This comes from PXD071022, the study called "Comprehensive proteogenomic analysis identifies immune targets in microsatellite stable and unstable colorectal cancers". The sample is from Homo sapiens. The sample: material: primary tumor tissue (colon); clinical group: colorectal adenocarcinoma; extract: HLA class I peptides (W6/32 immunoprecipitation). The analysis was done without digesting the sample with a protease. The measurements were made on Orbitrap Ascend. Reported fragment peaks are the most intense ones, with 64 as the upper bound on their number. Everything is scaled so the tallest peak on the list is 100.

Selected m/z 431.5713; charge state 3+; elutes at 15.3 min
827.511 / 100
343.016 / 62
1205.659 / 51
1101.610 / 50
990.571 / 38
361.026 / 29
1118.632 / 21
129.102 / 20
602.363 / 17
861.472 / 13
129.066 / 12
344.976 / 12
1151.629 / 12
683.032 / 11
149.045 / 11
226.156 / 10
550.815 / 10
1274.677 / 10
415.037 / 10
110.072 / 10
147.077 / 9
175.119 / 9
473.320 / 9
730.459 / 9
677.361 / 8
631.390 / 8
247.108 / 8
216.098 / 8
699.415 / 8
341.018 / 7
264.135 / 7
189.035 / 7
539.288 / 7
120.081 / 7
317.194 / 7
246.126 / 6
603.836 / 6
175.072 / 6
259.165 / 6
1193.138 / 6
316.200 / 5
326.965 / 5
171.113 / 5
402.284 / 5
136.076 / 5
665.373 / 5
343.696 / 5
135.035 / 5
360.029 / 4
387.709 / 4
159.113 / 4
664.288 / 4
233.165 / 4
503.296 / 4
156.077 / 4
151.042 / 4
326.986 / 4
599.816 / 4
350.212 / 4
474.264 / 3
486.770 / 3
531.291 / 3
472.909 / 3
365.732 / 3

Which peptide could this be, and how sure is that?
SSQYPKEAVRK, probability 99%

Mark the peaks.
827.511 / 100 y7
343.016 / 62 ?
1205.659 / 51 y10
1101.610 / 50 y9-NH3
990.571 / 38 y8
361.026 / 29 ?
1118.632 / 21 y9
129.102 / 20 y1-H2O
602.363 / 17 y5
861.472 / 13 ?
129.066 / 12 ?
344.976 / 12 ?
1151.629 / 12 ?
683.032 / 11 ?
149.045 / 11 ?
226.156 / 10 PK internal
550.815 / 10 y9-H2O^2
1274.677 / 10 ?
415.037 / 10 ?
110.072 / 10 ?
147.077 / 9 a2
175.119 / 9 ?
473.320 / 9 y4
730.459 / 9 y6
677.361 / 8 ?
631.390 / 8 ?
247.108 / 8 ?
216.098 / 8 SQ internal
699.415 / 8 ?
341.018 / 7 ?
264.135 / 7 ?
189.035 / 7 ?
539.288 / 7 ?
120.081 / 7 ?
317.194 / 7 ?
246.126 / 6 ?
603.836 / 6 ?
175.072 / 6 b2
259.165 / 6 ?
1193.138 / 6 ?
316.200 / 5 ?
326.965 / 5 ?
171.113 / 5 AV internal
402.284 / 5 y3
136.076 / 5 immonium Y
665.373 / 5 ?
343.696 / 5 ?
135.035 / 5 ?
360.029 / 4 ?
387.709 / 4 ?
159.113 / 4 ?
664.288 / 4 ?
233.165 / 4 ?
503.296 / 4 ?
156.077 / 4 ?
151.042 / 4 ?
326.986 / 4 ?
599.816 / 4 ?
350.212 / 4 ?
474.264 / 3 ?
486.770 / 3 ?
531.291 / 3 ?
472.909 / 3 ?
365.732 / 3 y6^2